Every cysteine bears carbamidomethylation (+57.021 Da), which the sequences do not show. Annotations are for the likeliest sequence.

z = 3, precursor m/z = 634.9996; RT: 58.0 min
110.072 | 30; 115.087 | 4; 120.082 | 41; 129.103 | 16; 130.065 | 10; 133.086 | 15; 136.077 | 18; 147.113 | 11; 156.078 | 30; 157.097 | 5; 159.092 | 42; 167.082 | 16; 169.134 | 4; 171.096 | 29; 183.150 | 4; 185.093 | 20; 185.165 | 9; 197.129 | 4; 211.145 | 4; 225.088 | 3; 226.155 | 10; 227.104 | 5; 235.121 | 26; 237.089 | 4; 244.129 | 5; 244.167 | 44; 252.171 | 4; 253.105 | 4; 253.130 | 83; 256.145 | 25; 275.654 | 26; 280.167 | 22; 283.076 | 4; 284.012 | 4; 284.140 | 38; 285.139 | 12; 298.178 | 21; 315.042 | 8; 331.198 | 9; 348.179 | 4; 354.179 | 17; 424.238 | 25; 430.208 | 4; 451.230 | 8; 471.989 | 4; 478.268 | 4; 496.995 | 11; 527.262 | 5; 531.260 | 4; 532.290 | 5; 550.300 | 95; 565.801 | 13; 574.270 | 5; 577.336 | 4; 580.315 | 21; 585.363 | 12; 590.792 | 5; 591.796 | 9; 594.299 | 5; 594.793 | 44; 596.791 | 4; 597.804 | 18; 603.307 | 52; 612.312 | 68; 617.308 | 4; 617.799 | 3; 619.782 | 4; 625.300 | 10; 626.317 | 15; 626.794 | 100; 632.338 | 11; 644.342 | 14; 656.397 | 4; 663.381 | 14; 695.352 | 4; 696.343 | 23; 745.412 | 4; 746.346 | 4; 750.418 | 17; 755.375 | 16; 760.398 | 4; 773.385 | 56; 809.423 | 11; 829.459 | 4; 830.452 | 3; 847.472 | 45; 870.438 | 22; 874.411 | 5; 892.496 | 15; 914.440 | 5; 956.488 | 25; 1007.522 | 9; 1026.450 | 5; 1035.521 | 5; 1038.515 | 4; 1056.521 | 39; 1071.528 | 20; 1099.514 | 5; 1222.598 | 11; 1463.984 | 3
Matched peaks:
156.078 → y1
253.130 → y2
354.179 → y3
550.300 → y5
275.654 → y5^2+
663.381 → y6
750.418 → y7
847.472 → y8
424.238 → y8^2+
565.801 → y10^2+
244.129 → b2
430.208 → b3
531.260 → b4
644.342 → b5
773.385 → b6
870.438 → b7
1056.521 → b8
235.121 → y2-H2O
532.290 → y5-H2O
829.459 → y8-H2O
227.104 → b2-NH3
755.375 → b6-H2O
1038.515 → b8-H2O
1222.598 → b10-H2O
280.167 → int. PSL-H2O
298.178 → int. PSL
110.072 → H immonium
159.092 → W immonium
Sequence: KDWTLEPWPSLPVTPH [0.99]
Formula: C91H131N21O24
Calculated mass: 1901.9676 Da
Mass error: +4.9 ppm
Measured neutral mass: 1901.977 Da
Residues the ladder does not order: K1-D2, P12-V13

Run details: This sample is of Homo sapiens origin. Fragmentation type: HCD.